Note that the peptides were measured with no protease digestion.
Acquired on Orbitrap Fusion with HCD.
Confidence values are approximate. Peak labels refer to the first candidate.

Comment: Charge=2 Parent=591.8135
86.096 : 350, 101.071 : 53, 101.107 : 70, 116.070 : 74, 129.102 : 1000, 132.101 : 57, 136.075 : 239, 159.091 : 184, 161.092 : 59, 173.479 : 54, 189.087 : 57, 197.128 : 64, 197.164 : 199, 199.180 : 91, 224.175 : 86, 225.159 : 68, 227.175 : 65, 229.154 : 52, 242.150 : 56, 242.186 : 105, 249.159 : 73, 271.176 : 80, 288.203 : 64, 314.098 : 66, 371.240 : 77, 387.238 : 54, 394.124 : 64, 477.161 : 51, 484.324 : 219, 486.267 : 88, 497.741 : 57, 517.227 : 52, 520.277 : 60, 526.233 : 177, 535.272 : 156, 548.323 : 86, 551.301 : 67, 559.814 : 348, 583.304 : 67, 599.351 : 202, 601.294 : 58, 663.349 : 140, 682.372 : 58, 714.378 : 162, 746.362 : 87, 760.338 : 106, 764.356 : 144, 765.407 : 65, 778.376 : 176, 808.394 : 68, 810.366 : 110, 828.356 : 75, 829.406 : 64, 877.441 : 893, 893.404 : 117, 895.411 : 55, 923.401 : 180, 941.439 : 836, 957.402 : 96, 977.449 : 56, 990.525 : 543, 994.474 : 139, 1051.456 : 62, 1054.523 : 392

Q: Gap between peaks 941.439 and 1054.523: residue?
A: The interval measures 113.084 and matches leucine or isoleucine (L/I), residue mass 113.084.

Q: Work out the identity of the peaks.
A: immonium L/I = 86.10, a1 = 101.11, y1 = 132.10, immonium Y = 136.08, b2-H2O = 224.18, b2-NH3 = 225.16, b2 = 242.19, y2-NH3 = 271.18, y2 = 288.20, b3-H2O = 387.24, int(YDD) = 394.12, y4-CH4SO = 484.32, b4 = 520.28, y4 = 548.32, precursor-CH4SO^2+ = 559.81, precursor-NH3^2+ = 583.30, y5-CH4SO = 599.35, y5 = 663.35, y6-CH4SO = 714.38, y6 = 778.38, y7-CH4SO = 877.44, y7 = 941.44, y8-CH4SO = 990.53, y8 = 1054.52

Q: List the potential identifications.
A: {"KLYDDM(+15.99)IRL": 0.99}